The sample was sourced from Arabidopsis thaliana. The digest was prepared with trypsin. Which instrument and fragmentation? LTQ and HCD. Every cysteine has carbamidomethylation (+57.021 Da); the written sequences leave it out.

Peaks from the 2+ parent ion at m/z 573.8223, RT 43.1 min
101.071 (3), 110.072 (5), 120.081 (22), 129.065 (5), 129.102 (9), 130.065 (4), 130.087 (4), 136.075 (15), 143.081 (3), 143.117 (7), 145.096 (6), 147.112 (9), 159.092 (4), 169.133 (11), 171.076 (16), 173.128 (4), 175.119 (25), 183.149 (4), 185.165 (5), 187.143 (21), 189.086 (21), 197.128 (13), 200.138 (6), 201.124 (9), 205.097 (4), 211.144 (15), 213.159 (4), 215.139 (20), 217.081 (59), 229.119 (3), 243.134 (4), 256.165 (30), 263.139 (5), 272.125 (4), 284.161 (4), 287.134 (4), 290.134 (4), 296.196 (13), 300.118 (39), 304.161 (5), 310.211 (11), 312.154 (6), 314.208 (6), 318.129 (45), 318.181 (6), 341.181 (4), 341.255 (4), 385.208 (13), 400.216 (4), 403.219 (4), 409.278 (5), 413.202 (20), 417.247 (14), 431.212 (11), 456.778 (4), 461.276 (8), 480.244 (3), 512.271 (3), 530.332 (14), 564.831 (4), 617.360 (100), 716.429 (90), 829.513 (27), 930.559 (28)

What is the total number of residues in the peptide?
10 residues long.

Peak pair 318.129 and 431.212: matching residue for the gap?
Measured gap 113.083 versus residue mass 113.084: a match to leucine or isoleucine (L/I).

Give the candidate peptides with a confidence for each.
* TDTLVSIIER [almost certain]

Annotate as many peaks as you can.
173.128 = int SI-CO; 175.119 = y1; 185.165 = int LV-CO; 187.143 = int TL-CO; 189.086 = a2; 197.128 = int TL-H2O; 201.124 = int SI; 213.159 = int LV; 215.139 = int TL; 217.081 = b2; 243.134 = int IE; 287.134 = y2-NH3; 290.134 = a3; 296.196 = int TLV-H2O; 300.118 = b3-H2O; 304.161 = y2; 314.208 = int TLV; 318.129 = b3; 400.216 = y3-NH3; 403.219 = a4; 413.202 = b4-H2O; 417.247 = y3; 431.212 = b4; 456.778 = y8-H2O^2+; 512.271 = b5-H2O; 530.332 = y4; 617.360 = y5; 716.429 = y6; 829.513 = y7; 930.559 = y8

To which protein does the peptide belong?
Pentatricopeptide repeat-containing protein At1g26460, mitochondrial (At1g26460, Q9FZD1), residues 279 to 288 (other genes whose proteins hold it: 3).

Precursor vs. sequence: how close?
The error is +0.7 ppm, given a calculated m/z of 573.8219.